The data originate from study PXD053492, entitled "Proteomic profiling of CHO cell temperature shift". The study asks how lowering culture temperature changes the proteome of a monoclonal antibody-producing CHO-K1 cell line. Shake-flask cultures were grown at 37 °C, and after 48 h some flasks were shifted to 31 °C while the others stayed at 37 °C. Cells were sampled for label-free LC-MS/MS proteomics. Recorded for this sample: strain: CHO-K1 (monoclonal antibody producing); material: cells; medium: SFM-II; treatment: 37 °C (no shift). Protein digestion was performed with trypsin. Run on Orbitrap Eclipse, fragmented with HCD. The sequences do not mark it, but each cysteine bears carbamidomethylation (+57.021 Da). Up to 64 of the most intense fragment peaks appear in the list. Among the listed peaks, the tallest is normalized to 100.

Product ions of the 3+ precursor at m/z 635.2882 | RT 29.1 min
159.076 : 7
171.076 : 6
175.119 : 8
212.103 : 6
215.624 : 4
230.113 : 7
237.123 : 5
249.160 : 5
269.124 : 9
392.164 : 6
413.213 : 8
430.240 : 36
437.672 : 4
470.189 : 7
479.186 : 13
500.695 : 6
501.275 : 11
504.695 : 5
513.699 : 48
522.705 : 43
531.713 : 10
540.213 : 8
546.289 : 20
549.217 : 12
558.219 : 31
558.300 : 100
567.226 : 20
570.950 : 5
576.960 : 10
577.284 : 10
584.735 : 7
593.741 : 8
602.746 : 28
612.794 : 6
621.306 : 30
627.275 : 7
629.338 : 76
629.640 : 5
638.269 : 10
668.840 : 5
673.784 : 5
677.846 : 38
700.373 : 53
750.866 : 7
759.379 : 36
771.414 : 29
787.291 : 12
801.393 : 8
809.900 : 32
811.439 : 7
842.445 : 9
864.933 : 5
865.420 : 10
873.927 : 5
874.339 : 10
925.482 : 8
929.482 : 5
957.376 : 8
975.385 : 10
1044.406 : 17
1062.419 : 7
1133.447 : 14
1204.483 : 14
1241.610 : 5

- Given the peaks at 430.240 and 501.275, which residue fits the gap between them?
  Spacing 71.035 -> alanine (A), residue mass 71.037.

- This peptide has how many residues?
  Number of residues: 19.

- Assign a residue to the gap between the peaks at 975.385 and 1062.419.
  Between the peaks lies a gap of 87.034, matching serine (S), for which the residue mass is 87.032.

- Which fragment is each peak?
  175.119 -> y1, 430.240 -> y4, 215.624 -> y4++, 501.275 -> y5, 558.300 -> y6, 629.338 -> y7, 700.373 -> y8, 771.414 -> y9, 842.445 -> y10, 929.482 -> y11, 627.275 -> b5, 874.339 -> b7, 437.672 -> b7++, 975.385 -> b8, 1062.419 -> b9, 531.713 -> b9++, 1133.447 -> b10, 567.226 -> b10++, 1204.483 -> b11, 602.746 -> b11++, 638.269 -> b12++, 673.784 -> b13++, 413.213 -> y4-NH3, 957.376 -> b8-H2O, 479.186 -> b8-H2O++, 1044.406 -> b9-H2O, 522.705 -> b9-H2O++, 558.219 -> b10-H2O++, 593.741 -> b11-H2O++, 159.076 -> internal-SA, 212.103 -> internal-SAA-H2O, 230.113 -> internal-SAA

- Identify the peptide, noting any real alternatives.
  RPEDECSTSAAAAGAPASR (confidence 0.99)

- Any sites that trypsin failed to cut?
  The peptide contains none.

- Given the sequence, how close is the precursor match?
  The deviation from the calculated m/z of 635.2903 is -3.3 ppm.

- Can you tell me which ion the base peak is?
  The peak at m/z 558.300 comes from y6, that is, the last 6 residues (GAPASR), charge 1+.